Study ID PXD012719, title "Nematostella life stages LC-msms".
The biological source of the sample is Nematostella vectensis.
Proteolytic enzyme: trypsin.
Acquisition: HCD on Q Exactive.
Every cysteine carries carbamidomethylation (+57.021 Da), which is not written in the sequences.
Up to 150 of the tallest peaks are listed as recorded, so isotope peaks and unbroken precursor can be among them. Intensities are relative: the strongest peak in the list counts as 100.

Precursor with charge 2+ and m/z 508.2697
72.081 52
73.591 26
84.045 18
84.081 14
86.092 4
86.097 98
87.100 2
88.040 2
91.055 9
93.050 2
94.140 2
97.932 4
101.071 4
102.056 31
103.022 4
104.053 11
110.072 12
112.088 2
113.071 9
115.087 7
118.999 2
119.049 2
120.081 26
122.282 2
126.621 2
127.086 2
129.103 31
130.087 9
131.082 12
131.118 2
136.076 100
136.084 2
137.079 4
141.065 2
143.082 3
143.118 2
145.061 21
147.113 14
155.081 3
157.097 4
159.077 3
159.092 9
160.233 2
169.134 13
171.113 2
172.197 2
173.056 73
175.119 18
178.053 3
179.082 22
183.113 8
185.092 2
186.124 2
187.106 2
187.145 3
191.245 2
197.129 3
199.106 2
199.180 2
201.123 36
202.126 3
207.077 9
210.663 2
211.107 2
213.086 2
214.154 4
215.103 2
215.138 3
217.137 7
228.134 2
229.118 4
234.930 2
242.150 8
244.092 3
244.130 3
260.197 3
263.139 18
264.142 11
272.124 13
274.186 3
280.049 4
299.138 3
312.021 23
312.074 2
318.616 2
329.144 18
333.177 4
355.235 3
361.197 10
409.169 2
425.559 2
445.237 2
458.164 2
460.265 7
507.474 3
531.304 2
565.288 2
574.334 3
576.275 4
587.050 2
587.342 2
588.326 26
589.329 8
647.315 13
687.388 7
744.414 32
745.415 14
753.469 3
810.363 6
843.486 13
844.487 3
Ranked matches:
1) [Carbamyl]-EVGVQVWR | 0.90
PTMs: carbamylation on the N-terminus | Formula: C45H70N14O13 | Theoretical neutral mass: 1014.5247 Da | Intensity explained: 35% | Bond coverage: 7 of 7 | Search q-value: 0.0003 | Residues the ladder does not order: none
Assigned peaks: Imm-V = 72.081 | Imm-E-18 = 84.045 | Imm-Q = 101.071 | Imm-E = 102.056 | Imm-R-17 = 112.088 | a1 = 145.061 | Imm-W = 159.092 | b1 = 173.056 | y1 = 175.119 | a2 = 244.130 | b2 = 272.124 | b3 = 329.144 | y2 = 361.197 | y3 = 460.265 | y4 = 588.326 | y4+i = 589.329 | y5 = 687.388 | y6 = 744.414 | y6+i = 745.415 | y7 = 843.486 | y7+i = 844.487